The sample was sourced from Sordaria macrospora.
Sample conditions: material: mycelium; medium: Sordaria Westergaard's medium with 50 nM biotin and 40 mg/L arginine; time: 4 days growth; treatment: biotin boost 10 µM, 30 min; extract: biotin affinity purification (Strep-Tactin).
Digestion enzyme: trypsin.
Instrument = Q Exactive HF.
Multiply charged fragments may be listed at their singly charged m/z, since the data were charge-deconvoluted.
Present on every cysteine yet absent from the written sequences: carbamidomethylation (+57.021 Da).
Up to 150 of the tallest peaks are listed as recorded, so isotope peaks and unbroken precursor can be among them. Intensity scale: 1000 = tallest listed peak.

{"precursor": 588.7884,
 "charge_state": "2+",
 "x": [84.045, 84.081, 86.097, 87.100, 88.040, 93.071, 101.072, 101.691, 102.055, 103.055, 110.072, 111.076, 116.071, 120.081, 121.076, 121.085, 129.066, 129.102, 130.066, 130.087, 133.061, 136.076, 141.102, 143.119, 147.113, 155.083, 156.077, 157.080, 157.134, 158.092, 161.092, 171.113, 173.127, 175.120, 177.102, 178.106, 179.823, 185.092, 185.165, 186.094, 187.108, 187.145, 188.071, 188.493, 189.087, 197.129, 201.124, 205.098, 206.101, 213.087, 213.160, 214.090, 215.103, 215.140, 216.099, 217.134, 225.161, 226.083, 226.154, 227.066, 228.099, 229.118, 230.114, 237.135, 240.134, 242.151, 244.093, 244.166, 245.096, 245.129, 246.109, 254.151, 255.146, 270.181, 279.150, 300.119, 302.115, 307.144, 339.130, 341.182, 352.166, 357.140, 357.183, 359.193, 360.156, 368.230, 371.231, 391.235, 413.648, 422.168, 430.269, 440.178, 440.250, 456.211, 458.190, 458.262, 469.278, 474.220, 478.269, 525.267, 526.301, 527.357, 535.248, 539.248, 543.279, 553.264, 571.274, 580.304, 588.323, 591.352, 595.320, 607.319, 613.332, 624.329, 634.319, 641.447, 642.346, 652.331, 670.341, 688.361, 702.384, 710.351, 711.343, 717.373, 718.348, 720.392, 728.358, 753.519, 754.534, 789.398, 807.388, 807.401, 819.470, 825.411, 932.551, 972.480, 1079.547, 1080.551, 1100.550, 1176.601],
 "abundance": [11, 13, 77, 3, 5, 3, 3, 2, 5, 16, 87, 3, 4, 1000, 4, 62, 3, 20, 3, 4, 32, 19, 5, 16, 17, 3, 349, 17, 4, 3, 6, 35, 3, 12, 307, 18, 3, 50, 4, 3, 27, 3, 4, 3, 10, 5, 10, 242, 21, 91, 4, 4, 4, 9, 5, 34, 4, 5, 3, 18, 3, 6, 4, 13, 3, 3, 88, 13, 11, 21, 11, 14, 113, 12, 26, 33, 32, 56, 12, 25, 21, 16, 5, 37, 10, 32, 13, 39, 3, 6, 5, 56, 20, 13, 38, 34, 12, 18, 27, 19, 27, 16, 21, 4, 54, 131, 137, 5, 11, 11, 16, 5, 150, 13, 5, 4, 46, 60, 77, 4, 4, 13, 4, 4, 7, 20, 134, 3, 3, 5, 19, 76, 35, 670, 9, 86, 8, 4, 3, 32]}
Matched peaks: y1 156.08 | y2 255.15 | y3 368.23 | y4 469.28 | y5 526.30 | y6 613.33 | y7 728.36 | y8 825.41 | y9 972.48 | b2 205.10 | b3 352.17 | y2-H2O 237.14 | y6-H2O 595.32 | y7-H2O 710.35 | y8-H2O 807.40 | a2 177.10 | internal PD-CO 185.09 | internal LV-CO 185.17 | internal TL-CO 187.15 | internal TL-H2O 197.13 | internal PD 213.09 | internal LV 213.16 | internal TL 215.14 | internal FP-CO 217.13 | internal SGT-H2O 228.10 | internal FP 245.13 | internal SGT 246.11 | internal PDS 300.12 | internal PDSG 357.14 | internal SGTL 359.19 | internal FPD 360.16 | internal GTLV 371.23 | internal PDSGT 458.19 | internal PDSGTL 571.27 | L/I immonium 86.10 | D immonium 88.04 | H immonium 110.07 | F immonium 120.08 | L/I immonium iso1 87.10 | H immonium iso1 111.08 | F immonium iso1 121.09 | y1 iso1 157.08 | a2 iso1 178.11 | internal PD-CO iso1 186.09 | b2 iso1 206.10 | internal PD iso1 214.09
Top candidate: GFFPDSGTLVH (confidence 0.99)
Formula: C55H77N13O16 | Calculated monoisotopic mass: 1175.5611 Da | Share of listed intensity explained: 73% | Bonds covered: 9 of 10 | Protein's organism: Sordaria macrospora | Specificity: one end was not made by the enzyme | Order not fixed by the main ion series: G1-F2